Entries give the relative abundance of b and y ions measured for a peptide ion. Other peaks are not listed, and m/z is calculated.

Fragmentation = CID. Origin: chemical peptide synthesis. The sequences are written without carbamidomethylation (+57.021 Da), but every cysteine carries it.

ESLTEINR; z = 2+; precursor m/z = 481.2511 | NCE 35
175.119 10 y1
217.082 3 b2
266.148 7 y4^2+
289.162 72 y2
316.672 8 y5^2+
330.166 3 b3
373.214 14 y6^2+
402.246 100 y3
416.730 1 y7^2+
431.214 5 b4
531.289 69 y4
560.256 4 b5
632.336 47 y5
673.340 2 b6
745.420 11 y6
787.383 1 b7
832.452 1 y7

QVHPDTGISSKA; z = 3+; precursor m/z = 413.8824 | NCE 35
153.095 1 y3^2+
183.100 1 b3^2+
196.611 11 y4^2+
218.150 3 y2
228.134 1 b2
253.153 8 y5^2+
281.663 2 y6^2+
289.140 11 b5^2+
305.182 9 y3
332.187 4 y7^2+
339.664 5 b6^2+
365.193 64 b3
368.175 8 b7^2+
392.214 100 y4
424.717 11 b8^2+
438.227 44 y9^2+
462.246 2 b4
468.233 5 b9^2+
505.298 10 y5
506.757 13 y10^2+
511.749 3 b10^2+
556.291 26 y11^2+
562.320 9 y6
575.796 6 b11^2+
577.273 5 b5
663.367 9 y7
678.321 2 b6
735.342 15 b7
778.394 1 y8
848.426 2 b8
875.447 1 y9
935.458 1 b9
1022.490 1 b10

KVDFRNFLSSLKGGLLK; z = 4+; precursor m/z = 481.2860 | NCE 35
147.113 7 y1
172.102 1 b3^2+
187.144 1 y3^2+
205.811 1 y6^3+
216.127 1 b5^3+
228.171 7 b2
243.506 3 y7^3+
244.166 4 y5^2+
254.142 2 b6^3+
260.197 4 y2
272.516 1 y8^3+
301.527 1 y9^3+
303.164 1 b7^3+
308.213 9 y6^2+
339.222 3 y10^3+
340.859 1 b8^3+
343.198 100 b3
364.755 7 y7^2+
373.281 4 y3
380.709 1 b6^2+
388.245 3 y11^3+
408.271 6 y8^2+
426.259 2 y12^3+
430.302 6 y4
436.575 5 b11^3+
451.787 10 y9^2+
454.243 8 b7^2+
479.273 1 b12^3+
487.324 31 y5
490.266 4 b4
498.281 3 b13^3+
508.329 4 y10^2+
517.288 6 b14^3+
554.301 8 b9^2+
554.982 8 b15^3+
597.817 14 b10^2+
615.419 22 y6
638.885 6 y12^2+
646.367 9 b5
654.359 23 b11^2+
718.406 19 b12^2+
728.503 6 y7
775.428 7 b14^2+
790.470 1 y14^2+
815.535 7 y8
831.970 7 b15^2+
888.512 1 b16^2+
897.517 1 y16^2+
902.567 5 y9
907.478 1 b7
1015.651 1 y10
1020.562 1 b8
1107.595 1 b9
1162.719 1 y11
1194.627 1 b10
1307.711 1 b11

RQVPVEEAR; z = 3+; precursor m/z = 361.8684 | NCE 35
143.087 1 b2^2+
175.119 6 y1
188.103 1 y3^2+
192.621 2 b3^2+
241.148 100 b4^2+
246.156 7 y2
252.624 13 y4^2+
285.167 7 b2
290.682 45 b5^2+
302.158 1 y5^2+
350.685 33 y6^2+
355.203 16 b6^2+
375.199 25 y3
384.235 59 b3
400.219 2 y7^2+
419.725 8 b7^2+
455.243 2 b8^2+
464.248 1 y8^2+
481.288 4 b4
504.241 89 y4
580.357 16 b5
603.310 7 y5
700.362 4 y6
709.399 1 b6
799.431 1 y7
838.442 1 b7

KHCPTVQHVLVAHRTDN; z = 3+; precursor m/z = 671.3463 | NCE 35
248.088 4 y2
253.122 1 y4^2+
262.126 1 b4^2+
266.161 5 b2
321.651 1 y5^2+
349.135 2 y3
357.170 3 y6^2+
362.184 1 b6^2+
406.704 1 y7^2+
426.192 11 b3
426.213 11 b7^2+
463.246 6 y8^2+
494.743 17 b8^2+
505.237 10 y4
512.780 7 y9^2+
523.245 2 b4
544.277 61 b9^2+
581.310 15 y10^2+
600.819 39 b10^2+
624.292 6 b5
642.295 28 y5
645.339 9 y11^2+
650.353 35 b11^2+
685.872 19 b12^2+
713.333 29 y6
723.361 9 b6
745.397 2 y13^2+
754.401 8 b13^2+
793.924 82 y14^2+
812.401 30 y7
832.452 6 b14^2+
851.419 9 b7
873.939 100 y15^2+
882.976 4 b15^2+
925.485 51 y8
942.468 50 y16^2+
988.478 3 b8
1024.553 8 y9
1087.547 3 b9
1161.612 1 y10
1289.671 1 y11
1299.699 1 b11
1370.736 1 b12
1586.840 1 y14

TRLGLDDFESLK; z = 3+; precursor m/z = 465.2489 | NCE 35
147.113 8 y1
174.118 1 y3^2+
186.124 1 b3^2+
238.639 1 y4^2+
258.156 20 b2
260.197 7 y2
271.176 14 b5^2+
312.174 29 y5^2+
328.690 71 b6^2+
347.229 45 y3
369.687 49 y6^2+
371.240 9 b3
386.203 63 b7^2+
427.201 74 y7^2+
428.262 31 b4
476.271 100 y4
483.743 7 y8^2+
512.253 4 y9^2+
524.259 19 b9^2+
541.346 68 b5
567.775 6 b10^2+
568.795 26 y10^2+
623.340 65 y5
624.317 34 b11^2+
646.846 3 y11^2+
656.373 34 b6
738.367 47 y6
771.400 22 b7
853.394 19 y7
918.468 1 b8
966.478 1 y8
1023.499 1 y9
1047.510 1 b9
1134.543 1 b10

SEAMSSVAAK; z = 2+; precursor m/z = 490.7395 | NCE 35
147.113 1 y1
217.082 38 b2
218.150 4 y2
288.119 19 b3
289.187 5 y3
347.184 1 y7^2+
382.702 2 y8^2+
388.255 2 y4
419.159 12 b4
447.223 1 y9^2+
475.287 7 y5
506.192 3 b5
562.320 31 y6
593.224 1 b6
693.360 28 y7
763.329 2 b8
764.397 100 y8
834.366 2 b9
893.440 1 y9

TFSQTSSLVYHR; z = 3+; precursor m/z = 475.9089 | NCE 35
156.593 1 y2^2+
175.119 2 y1
238.124 1 y3^2+
249.123 15 b2
287.658 2 y4^2+
312.178 2 y2
336.155 1 b3
344.200 1 y5^2+
387.716 9 y6^2+
431.233 2 y7^2+
464.214 11 b4
475.241 1 y3
481.756 1 y8^2+
545.786 6 y9^2+
565.262 1 b5
574.310 4 y4
589.302 100 y10^2+
626.304 1 b11^2+
652.294 1 b6
662.836 4 y11^2+
687.394 1 y5
739.326 1 b7
774.426 1 y6
852.410 1 b8
861.458 1 y7
951.478 1 b9
962.505 1 y8
1114.542 1 b10

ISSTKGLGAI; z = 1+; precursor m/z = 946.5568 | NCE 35
389.203 4 b4
430.266 1 y5
517.298 19 b5
558.361 14 y6
574.320 17 b6
659.409 22 y7
687.404 77 b7
744.425 31 b8
746.441 18 y8
815.462 100 b9
833.473 12 y9